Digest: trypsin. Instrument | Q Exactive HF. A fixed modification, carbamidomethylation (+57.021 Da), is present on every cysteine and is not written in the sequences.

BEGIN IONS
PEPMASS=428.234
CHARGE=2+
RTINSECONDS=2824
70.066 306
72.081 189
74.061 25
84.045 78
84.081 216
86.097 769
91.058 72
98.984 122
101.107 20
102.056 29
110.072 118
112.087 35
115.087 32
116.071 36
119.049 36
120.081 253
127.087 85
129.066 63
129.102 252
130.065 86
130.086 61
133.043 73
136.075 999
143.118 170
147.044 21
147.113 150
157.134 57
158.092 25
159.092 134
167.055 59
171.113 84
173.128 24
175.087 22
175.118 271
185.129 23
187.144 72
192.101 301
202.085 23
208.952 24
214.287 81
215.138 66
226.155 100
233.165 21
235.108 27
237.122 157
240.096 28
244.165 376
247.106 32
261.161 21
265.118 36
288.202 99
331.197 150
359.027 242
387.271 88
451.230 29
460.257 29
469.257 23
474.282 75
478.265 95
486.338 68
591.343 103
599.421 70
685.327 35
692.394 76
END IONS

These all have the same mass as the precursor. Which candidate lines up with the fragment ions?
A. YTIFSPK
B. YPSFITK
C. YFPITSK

A, i.e. YTIFSPK. Matched b and y ion counts: 7 for A, 2 for B and 2 for C.

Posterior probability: 0.99
Peaks accounted for: 70.066 (imm(P)), 74.061 (imm(T)), 84.081 (imm(K-17)), 86.097 (imm(L/I)), 101.107 (imm(K)), 120.081 (imm(F)), 129.102 (y1-18), 130.086 (y1-17), 136.075 (imm(Y)), 147.113 (y1), 187.144 (int(TI-28)), 215.138 (int(TI)), 226.155 (y2-18), 233.165 (int(IF-28)), 235.108 (int(FS)), 237.122 (a2), 244.165 (y2), 247.106 (b2-18), 261.161 (int(IF)), 265.118 (b2), 331.197 (y3), 460.257 (y4-18), 478.265 (y4), 591.343 (y5), 692.394 (y6)